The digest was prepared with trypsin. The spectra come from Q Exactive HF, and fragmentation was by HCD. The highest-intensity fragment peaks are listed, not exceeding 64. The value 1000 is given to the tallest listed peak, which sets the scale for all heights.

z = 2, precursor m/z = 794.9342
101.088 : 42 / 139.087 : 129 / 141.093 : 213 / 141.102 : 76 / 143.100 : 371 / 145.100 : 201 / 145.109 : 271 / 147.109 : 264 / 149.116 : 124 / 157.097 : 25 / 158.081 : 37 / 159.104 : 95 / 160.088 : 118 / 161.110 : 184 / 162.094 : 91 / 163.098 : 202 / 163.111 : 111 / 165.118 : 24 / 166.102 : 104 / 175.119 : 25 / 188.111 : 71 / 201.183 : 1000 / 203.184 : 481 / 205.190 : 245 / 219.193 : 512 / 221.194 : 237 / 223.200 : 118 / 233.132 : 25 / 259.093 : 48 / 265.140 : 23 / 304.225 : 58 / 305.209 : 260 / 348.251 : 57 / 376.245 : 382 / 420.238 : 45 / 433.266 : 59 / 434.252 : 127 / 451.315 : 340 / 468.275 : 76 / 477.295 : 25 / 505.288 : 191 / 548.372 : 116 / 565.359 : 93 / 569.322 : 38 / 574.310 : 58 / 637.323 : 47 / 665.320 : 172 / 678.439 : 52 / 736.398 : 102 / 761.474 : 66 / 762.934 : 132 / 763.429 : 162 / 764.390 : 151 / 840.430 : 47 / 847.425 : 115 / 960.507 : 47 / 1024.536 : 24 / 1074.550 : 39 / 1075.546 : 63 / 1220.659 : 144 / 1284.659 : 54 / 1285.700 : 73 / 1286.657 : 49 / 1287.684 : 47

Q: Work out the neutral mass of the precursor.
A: First m/z − 1.00728, then × 2: 1587.854 Da.

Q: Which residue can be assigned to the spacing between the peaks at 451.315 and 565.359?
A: Observed 114.044, residue mass 114.043, matched to asparagine (N).

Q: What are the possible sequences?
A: (+304.21)-AEC(+57.02)VM(+15.99)LNK(+304.21)
Probability correct: 99%
Other candidates: n/a

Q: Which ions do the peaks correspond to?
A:
376.245 b_1
451.315 y_1
305.209 whole tag
505.288 b_2
665.320 b_3
763.429 p-CH4SO++ iso1
764.390 b_4
762.934 p-CH4SO++
847.425 b_5-CH4SO
565.359 y_2
761.474 y_4-CH4SO
348.251 a_1
678.439 y_3
960.507 b_6-CH4SO
637.323 a_3
1074.550 b_7-CH4SO
477.295 a_2

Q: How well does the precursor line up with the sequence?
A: Calculation gives m/z 794.9360, hence an error of -2.2 ppm.

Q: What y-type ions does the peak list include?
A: y1, y2 and y3.